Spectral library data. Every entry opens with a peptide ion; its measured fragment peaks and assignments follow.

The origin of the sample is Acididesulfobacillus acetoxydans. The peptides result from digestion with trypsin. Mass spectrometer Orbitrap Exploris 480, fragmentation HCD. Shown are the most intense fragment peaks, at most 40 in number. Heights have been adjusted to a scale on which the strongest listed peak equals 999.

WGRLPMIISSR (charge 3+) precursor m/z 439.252
105.699 ... 164
110.073 ... 192
117.035 ... 184
120.082 ... 194
121.596 ... 168
159.093 ... 341 <W immonium>
175.120 ... 287 <y1>
187.073 ... 222
327.132 ... 647
341.225 ... 205
349.186 ... 732 <y3>
433.575 ... 258 <precursor-NH3+++>
434.245 ... 291
462.267 ... 999 <y4>
565.323 ... 285 <y10++>
566.313 ... 195
575.353 ... 484 <y5>
741.389 ... 635 <b6>
Certainty: 99%